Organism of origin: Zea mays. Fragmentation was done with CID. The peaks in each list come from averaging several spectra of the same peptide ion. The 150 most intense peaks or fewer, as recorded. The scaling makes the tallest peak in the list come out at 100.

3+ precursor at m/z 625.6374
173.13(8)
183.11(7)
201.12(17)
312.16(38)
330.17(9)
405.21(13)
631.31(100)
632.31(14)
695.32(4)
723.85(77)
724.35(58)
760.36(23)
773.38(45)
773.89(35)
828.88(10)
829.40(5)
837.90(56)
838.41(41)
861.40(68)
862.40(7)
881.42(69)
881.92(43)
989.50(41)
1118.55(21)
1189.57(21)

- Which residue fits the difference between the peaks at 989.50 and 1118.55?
  The observed gap, 129.05, agrees with the residue mass of glutamate (E), 129.04.

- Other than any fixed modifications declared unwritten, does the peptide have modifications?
  No.

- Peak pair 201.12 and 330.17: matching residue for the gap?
  The residue mass of glutamate (E) is 129.04, which matches the gap of 129.05.

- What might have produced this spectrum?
  LSEVGAEAEKTEPETER
Posterior probability: 0.99

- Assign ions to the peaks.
  y3 405.21 | y5 631.31 | y6 760.36 | y7 861.40 | y8 989.50 | y9 1118.55 | y10 1189.57 | y12^2+ 695.32 | y13^2+ 723.85 | y14^2+ 773.38 | y15^2+ 837.90 | y16^2+ 881.42 | b2 201.12 | b3 330.17 | y15-18^2+ 828.88 | b2-18 183.11 | b3-18 312.16 | a2 173.13 | y5 isotope 632.31 | y13^2+ isotope 724.35 | y14^2+ isotope 773.89 | y15^2+ isotope 838.41 | y7 isotope 862.40 | y16^2+ isotope 881.92

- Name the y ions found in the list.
  y3, y5, y6, y7, y8, y9, y10, y12, y13, y14, y15 and y16.